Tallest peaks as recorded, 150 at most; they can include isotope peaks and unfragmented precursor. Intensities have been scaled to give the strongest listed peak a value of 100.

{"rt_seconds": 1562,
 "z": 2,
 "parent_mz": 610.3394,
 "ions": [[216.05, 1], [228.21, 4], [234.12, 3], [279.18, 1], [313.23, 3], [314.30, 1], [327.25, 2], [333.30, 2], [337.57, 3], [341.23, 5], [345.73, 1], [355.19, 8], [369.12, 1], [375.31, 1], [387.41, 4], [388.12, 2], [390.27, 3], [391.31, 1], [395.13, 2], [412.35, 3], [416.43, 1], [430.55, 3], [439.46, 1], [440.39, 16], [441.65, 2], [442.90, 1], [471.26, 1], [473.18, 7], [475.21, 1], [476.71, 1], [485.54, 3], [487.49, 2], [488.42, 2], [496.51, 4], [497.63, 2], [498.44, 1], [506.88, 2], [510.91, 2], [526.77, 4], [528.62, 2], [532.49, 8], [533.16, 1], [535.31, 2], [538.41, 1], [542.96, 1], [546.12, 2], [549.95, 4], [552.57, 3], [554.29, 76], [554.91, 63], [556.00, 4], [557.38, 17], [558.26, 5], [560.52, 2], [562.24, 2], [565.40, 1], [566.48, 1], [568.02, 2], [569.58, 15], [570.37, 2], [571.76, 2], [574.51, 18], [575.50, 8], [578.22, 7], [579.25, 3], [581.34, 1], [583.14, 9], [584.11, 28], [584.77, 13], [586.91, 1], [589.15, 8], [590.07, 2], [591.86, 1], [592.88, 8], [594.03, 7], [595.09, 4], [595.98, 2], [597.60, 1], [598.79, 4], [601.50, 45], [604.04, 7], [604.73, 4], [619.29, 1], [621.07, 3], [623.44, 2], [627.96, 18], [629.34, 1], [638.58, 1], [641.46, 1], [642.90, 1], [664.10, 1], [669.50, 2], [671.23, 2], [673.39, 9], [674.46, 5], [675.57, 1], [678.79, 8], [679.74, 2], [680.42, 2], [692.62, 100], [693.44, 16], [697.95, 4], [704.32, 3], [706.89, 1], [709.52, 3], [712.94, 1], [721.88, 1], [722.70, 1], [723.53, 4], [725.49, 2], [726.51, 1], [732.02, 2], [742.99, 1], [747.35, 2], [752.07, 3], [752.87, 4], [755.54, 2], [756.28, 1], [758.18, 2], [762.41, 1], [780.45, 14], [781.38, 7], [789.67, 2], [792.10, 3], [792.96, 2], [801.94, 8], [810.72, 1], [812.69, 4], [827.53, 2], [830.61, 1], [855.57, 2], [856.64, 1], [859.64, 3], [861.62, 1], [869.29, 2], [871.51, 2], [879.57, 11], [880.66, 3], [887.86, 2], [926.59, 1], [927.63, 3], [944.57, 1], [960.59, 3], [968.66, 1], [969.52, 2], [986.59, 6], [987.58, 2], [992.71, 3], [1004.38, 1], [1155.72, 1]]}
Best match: GGIIVGTTMGVSK
Match probability: 0.90
Modifications: none; Mass error: +0.0 ppm; Matched intensity: 16%; Cleavages seen: 6 of 12; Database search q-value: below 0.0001; Residues the ladder does not order: G1-I3, T7-M9, G10-V11, S12-K13
Peak assignments: {"234.12": "y_2", "390.27": "y_4", "723.53": "y_7", "780.45": "y_8", "879.57": "y_9", "992.71": "y_10", "228.21": "b_3", "341.23": "b_4", "440.39": "b_5", "986.59": "b_11", "313.23": "a_4", "412.35": "a_5", "601.50": "precursor-H2O 2+", "391.31": "y_4 M+1", "781.38": "y_8 M+1", "880.66": "y_9 M+1", "987.58": "b_11 M+1"}

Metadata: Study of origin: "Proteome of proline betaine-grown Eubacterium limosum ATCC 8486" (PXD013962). Taxonomy: Eubacterium limosum. Anaerobic cultures harvested at OD600 0.45; cryogrinding, RIPA and urea/thiourea lysis, TCA precipitation, trypsin digestion; 2D LC (high-pH C18, 8 fractions, then low-pH C18) on Orbitrap Fusion with CID/ETD ion-trap MS2. Recorded for this sample: strain: ATCC 8486; material: cells; medium: defined medium with 50 mM proline betaine; treatment: growth substrate proline betaine. The proteins underwent trypsin digestion. Mass spectrometer: Orbitrap Fusion. Low-resolution MS/MS; allow 0.5 m/z on fragment masses.